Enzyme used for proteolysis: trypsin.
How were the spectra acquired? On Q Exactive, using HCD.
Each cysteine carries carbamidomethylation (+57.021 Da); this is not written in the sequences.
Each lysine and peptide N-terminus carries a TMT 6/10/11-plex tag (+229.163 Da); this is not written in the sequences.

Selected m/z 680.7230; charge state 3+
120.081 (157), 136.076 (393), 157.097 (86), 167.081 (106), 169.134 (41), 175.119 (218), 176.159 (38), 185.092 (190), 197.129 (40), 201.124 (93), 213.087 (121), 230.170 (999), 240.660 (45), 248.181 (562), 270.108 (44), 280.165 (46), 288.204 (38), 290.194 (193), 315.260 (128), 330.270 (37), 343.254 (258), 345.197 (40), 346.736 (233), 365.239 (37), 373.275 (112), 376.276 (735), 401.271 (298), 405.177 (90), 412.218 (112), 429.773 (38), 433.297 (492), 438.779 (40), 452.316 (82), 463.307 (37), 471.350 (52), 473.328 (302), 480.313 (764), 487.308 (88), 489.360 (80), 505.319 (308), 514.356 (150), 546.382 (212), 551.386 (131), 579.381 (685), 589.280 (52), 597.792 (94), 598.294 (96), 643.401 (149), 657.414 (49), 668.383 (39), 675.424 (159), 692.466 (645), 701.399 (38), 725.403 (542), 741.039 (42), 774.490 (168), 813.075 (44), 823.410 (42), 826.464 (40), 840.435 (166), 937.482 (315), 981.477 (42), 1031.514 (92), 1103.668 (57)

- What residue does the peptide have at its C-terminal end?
  Lysine [K].

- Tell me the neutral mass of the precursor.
  2039.147 Da, where the mass equals 3 times (m/z − 1.00728).

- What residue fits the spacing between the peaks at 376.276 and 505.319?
  For a gap of 129.043, the match is glutamate (E), with residue mass 129.043.

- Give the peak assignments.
    376.276 y1
  505.319 y2
  668.383 y3
  725.403 y4
  840.435 y5
  937.482 y6
  343.254 b1
  480.313 b2
  240.660 b2²⁺
  579.381 b3
  290.194 b3²⁺
  692.466 b4
  346.736 b4²⁺
  438.779 b6²⁺
  1103.668 b8
  487.308 y2-H2O
  823.410 y5-NH3
  429.773 b6-H2O²⁺
  315.260 a1
  452.316 a2
  551.386 a3
  157.097 int. PS-CO
  167.081 int. PS-H2O
  185.092 int. PS
  201.124 int. SL
  213.087 int. PD
  270.108 int. PDG
  412.218 int. PSLN
  136.076 Y immonium
  230.170 whole tag

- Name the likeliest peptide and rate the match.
  IHVLPSLNPDGYEK
Confidence in the match: 99%
Other candidates: -